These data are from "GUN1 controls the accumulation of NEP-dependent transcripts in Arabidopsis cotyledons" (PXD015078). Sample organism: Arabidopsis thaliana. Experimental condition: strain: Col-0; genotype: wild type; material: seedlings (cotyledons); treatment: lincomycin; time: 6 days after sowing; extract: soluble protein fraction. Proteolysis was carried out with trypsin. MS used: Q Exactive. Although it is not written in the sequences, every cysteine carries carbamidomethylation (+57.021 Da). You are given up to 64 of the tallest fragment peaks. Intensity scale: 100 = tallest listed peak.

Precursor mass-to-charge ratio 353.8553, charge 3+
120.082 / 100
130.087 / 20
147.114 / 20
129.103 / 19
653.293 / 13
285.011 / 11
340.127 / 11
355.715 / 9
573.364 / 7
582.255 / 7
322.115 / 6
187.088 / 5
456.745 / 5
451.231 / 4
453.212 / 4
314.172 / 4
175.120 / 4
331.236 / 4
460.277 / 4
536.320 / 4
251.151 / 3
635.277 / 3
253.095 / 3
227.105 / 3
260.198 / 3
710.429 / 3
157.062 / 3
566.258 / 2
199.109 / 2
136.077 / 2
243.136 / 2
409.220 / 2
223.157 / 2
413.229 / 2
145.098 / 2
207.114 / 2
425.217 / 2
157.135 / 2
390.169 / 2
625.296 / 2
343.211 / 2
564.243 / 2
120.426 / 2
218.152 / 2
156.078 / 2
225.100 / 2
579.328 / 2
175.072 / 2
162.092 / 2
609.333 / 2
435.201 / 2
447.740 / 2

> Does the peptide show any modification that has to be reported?
Modifications to report: none.

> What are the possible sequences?
FSDHLEAIK
Probability correct: 99%

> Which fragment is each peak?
[(147.114, "y1+"), (260.198, "y2+"), (331.236, "y3+"), (460.277, "y4+"), (573.364, "y5+"), (710.429, "y6+"), (355.715, "y6++"), (413.229, "y7++"), (456.745, "y8++"), (129.103, "y1-H2O+"), (130.087, "y1-NH3+"), (447.740, "y8-H2O++"), (207.114, "a2+"), (223.157, "internal-HL-CO"), (225.100, "internal-DH-CO"), (243.136, "internal-LE"), (251.151, "internal-HL"), (253.095, "internal-DH"), (314.172, "internal-LEA"), (322.115, "internal-SDH-H2O"), (340.127, "internal-SDH"), (451.231, "internal-HLEA"), (453.212, "internal-SDHL"), (120.082, "F immonium")]

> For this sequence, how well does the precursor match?
The error is +4.2 ppm, given a calculated m/z of 353.8538.